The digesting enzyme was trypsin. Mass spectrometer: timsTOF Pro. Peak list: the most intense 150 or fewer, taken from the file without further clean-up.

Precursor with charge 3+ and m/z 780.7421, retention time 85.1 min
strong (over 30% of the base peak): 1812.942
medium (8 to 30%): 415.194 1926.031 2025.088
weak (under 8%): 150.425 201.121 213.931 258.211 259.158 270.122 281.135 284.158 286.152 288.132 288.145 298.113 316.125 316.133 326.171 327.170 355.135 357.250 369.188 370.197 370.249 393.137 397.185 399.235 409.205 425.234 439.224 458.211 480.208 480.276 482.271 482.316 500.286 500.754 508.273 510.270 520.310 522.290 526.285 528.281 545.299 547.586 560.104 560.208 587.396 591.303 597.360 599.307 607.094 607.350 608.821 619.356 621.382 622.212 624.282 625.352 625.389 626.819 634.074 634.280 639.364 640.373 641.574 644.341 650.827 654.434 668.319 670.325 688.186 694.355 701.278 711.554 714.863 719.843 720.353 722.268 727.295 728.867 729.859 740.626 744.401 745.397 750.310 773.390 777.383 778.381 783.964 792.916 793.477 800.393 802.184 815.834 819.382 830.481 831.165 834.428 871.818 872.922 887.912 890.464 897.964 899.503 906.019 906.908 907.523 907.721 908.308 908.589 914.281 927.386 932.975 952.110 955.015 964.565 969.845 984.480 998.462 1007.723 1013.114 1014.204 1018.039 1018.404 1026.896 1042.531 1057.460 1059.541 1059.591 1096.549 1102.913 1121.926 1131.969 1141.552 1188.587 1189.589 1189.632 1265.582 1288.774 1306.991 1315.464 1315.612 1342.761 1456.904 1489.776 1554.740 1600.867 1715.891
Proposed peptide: EWVIPDLTVVENDRGPYPLK, probability 0.90
Modifications: none
Formula: C108H166N26O32
Theoretical neutral mass: 2339.2161 Da
Explained intensity: 70%
Cleavages seen: 12 of 19
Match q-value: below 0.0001
Interpreted peaks: 201.121 is int. TV | 286.152 is int. WV | 288.132 is a2 | 298.113 is b2-H2O | 316.133 is b2 | 326.171 is int. IPD | 357.250 is y3 | 397.185 is b3-H2O | 399.235 is int. WVI | 415.194 is b3 | 500.286 is a4 | 510.270 is b4-H2O | 520.310 is y4 | 526.285 is int. PDLTV | 528.281 is b4 | 625.352 is int. PDLTVV | 644.341 is y11^2 | 744.401 is y13^2 | 830.481 is y7 | 897.964 is y16-H2O^2 | 955.015 is y17-NH3^2 | 1042.531 is y9-NH3 | 1059.541 is y9 | 1188.587 is y10 | 1600.867 is y14 | 1715.891 is y15 | 1812.942 is y16 | 1926.031 is y17 | 2025.088 is y18